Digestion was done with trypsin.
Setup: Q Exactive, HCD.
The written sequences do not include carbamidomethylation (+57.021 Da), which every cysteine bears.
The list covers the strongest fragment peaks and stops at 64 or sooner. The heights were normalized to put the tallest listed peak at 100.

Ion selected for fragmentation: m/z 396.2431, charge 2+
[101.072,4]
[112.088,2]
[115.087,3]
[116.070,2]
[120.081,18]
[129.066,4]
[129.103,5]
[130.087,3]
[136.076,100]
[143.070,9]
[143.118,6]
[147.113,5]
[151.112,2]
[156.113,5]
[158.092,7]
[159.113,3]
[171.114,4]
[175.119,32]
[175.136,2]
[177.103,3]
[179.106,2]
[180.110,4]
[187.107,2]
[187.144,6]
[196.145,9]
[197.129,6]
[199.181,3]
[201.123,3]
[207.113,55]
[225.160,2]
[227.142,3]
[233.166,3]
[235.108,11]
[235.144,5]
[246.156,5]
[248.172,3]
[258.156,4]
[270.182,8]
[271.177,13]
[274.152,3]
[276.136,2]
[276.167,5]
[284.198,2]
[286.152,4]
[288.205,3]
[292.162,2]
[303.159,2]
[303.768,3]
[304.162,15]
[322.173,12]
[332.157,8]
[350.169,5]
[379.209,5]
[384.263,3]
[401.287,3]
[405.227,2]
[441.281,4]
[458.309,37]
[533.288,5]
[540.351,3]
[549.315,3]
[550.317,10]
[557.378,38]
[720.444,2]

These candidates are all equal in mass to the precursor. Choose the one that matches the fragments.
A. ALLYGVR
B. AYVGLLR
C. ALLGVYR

B: AYVGLLR. Matched b and y ions per candidate: 2 for A, 7 for B and 2 for C.

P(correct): 0.99
Peaks accounted for: 175.119 (y1); 288.205 (y2); 401.287 (y3); 458.309 (y4); 557.378 (y5); 720.444 (y6); 235.108 (b2); 158.092 (y1-NH3); 271.177 (y2-NH3); 384.263 (y3-NH3); 441.281 (y4-NH3); 540.351 (y5-NH3); 207.113 (a2); 143.118 (int GL-CO); 171.114 (int GL); 270.182 (int VGL); 284.198 (int GLL); 112.088 (immonium R-NH3); 136.076 (immonium Y)